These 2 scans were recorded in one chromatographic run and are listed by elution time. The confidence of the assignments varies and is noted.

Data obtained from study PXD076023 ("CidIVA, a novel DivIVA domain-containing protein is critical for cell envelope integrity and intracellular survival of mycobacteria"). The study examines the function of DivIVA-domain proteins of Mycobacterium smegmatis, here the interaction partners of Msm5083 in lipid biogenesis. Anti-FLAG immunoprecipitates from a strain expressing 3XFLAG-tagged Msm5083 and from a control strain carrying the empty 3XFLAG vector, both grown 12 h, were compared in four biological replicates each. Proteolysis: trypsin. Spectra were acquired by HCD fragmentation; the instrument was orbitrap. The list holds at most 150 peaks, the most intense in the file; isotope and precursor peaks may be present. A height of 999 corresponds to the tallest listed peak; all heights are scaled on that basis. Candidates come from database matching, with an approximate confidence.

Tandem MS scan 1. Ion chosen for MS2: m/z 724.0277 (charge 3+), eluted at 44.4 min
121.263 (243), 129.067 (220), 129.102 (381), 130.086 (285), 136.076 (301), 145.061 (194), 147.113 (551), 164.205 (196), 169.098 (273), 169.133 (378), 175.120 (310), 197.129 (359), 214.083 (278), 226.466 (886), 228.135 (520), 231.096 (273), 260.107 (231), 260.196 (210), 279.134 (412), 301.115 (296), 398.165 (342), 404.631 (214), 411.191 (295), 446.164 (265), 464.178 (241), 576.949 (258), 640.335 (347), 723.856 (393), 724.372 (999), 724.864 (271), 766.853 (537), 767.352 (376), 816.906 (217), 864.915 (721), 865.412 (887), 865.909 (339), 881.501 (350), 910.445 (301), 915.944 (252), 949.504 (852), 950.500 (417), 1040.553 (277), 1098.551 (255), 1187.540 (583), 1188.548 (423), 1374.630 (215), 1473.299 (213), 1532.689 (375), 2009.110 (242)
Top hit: AGVITPVSACSSGSEAIAHAWR
Certainty: probable
Labelled peaks:
m/z 129.067: b2
m/z 175.120: y1
m/z 228.135: b3
m/z 640.335: y5
m/z 766.853: y15^2
m/z 767.352: y15^2 isotope
m/z 864.915: y17^2
m/z 865.412: y17^2 isotope
m/z 865.909: y17^2 2nd isotope
m/z 1374.630: y13
m/z 1532.689: y15

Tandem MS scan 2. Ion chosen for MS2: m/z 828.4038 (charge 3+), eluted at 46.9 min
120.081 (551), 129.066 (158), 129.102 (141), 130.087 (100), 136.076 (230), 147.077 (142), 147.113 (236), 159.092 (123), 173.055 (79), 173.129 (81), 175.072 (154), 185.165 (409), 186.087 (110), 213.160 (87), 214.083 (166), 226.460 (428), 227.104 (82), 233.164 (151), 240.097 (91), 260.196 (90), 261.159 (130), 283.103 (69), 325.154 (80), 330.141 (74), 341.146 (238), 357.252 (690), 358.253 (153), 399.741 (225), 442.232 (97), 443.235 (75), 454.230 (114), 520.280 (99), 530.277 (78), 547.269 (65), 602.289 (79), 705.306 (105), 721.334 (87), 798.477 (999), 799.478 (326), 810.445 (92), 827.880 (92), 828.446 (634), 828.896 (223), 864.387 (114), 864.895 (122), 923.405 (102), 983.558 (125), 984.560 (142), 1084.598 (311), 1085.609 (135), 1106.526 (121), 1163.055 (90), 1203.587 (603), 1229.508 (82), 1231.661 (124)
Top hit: FLSQNMMAAEQ[+0.9840]FTGQPGSTVPLK
Certainty: uncertain
Lower-ranked matches: FLSQNMMAAEQFTGQPGSTVPLK as its M+1 isotope (uncertain)
Labelled peaks, taking the likeliest candidate:
m/z 120.081: Imm-F
m/z 129.102: y1-18
m/z 130.087: y1-17
m/z 147.113: y1
m/z 186.087: GQ internal
m/z 233.164: a2
m/z 260.196: y2
m/z 261.159: b2
m/z 330.141: SQN internal
m/z 357.252: y3
m/z 358.253: y3 isotope
m/z 399.741: y8^2
m/z 442.232: PGSTV internal
m/z 721.334: b6
m/z 798.477: y8
m/z 799.478: y8 isotope
m/z 923.405: b8
m/z 983.558: y10
m/z 984.560: y10 isotope
m/z 1084.598: y11
m/z 1085.609: y11 isotope
m/z 1231.661: y12